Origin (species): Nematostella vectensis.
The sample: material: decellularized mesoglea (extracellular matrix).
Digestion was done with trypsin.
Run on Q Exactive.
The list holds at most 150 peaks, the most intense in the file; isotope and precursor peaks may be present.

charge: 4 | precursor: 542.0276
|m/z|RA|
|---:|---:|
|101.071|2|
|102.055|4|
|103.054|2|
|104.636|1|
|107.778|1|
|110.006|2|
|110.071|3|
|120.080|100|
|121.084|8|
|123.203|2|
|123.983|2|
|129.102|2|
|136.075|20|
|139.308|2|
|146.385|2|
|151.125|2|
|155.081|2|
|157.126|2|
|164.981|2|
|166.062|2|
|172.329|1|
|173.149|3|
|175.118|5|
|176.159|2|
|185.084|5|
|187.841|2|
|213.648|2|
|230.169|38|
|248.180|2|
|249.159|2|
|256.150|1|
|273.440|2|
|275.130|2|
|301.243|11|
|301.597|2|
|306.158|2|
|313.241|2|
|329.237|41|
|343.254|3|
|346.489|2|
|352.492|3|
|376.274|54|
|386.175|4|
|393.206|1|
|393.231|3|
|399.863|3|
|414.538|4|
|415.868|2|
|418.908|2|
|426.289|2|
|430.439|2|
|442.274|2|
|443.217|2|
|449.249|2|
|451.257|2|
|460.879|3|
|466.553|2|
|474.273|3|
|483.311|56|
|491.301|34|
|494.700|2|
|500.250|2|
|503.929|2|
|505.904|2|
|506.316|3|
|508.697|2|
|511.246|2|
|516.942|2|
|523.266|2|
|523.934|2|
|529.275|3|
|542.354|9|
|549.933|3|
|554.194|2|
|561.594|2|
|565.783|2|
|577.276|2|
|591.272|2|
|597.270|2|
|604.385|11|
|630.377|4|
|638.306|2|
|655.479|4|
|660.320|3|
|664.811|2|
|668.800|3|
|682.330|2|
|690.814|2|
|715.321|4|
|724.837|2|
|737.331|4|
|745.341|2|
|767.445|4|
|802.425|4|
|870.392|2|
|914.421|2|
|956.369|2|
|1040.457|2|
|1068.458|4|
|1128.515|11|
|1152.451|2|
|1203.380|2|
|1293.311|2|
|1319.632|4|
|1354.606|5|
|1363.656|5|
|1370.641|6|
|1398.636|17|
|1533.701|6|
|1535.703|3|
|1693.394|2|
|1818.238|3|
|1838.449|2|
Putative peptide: [+229.1629]-VPGFGDTNTIEYLDK[+229.1629] with a potassium ion in place of a proton (+37.956 Da) (unlocalised) (prob. 90%)
Taxon: Nematostella vectensis
Precursor neutral mass: 2164.081 Da
Ion assignments: y1 at 376.274, y2 at 491.301, y3 at 604.385, y4 at 767.445, y9 at 1363.656, y9^2 at 682.330, y11 at 1535.703, y13^2 at 870.392, b1 at 329.237, b2 at 426.289, b3 at 483.311, b4 at 630.377, b6 at 802.425, b11 at 1398.636, y2-NH3 at 474.273, y7-H2O^2 at 565.783, a1 at 301.243, a11 at 1370.641, internal PG at 155.081, F immonium at 120.080, Y immonium at 136.075, tag ion at 230.169, F immonium+i at 121.084